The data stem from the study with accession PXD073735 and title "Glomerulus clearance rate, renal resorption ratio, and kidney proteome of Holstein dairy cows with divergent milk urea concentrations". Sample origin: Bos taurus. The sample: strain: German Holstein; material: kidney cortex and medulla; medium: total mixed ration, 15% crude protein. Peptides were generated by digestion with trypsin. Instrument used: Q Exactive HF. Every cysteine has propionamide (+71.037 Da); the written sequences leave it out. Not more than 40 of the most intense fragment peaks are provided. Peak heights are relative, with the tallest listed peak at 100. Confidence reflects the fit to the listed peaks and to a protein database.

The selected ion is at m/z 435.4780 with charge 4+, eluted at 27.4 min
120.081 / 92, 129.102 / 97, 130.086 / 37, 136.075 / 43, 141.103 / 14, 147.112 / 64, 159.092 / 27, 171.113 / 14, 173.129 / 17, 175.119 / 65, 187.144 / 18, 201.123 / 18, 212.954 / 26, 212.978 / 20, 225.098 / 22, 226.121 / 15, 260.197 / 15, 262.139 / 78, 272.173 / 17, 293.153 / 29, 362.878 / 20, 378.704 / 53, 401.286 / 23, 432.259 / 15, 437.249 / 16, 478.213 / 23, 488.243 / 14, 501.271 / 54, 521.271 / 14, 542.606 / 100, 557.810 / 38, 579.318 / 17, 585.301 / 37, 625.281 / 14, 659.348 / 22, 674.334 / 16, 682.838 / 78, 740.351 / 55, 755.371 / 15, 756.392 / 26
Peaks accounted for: y1 +K at 147.112; y2 +D at 262.139; y4 +TD at 478.213; y5 +F at 625.281; y13+++ at 542.606; b5+++ at 201.123; b8++ +RDE at 501.271; b9++ +L at 557.810; y1-H2O at 129.102; y1-NH3 at 130.086; b3-H2O++ at 175.119; immonium F at 120.081
Candidate peptides:
- LPRPHRDELFTDDK: 99%
PTMs: none
Elemental formula: C76H119N23O24
Calculated mass: 1737.8798 Da
Source protein: Carnitine O-palmitoyltransferase 2, mitochondrial (CPT2, Q2KJB7)
Position in protein: 226-239
Species: Bos taurus
Order not shown by the fragments: P2-H5, R6-E8, T11-D12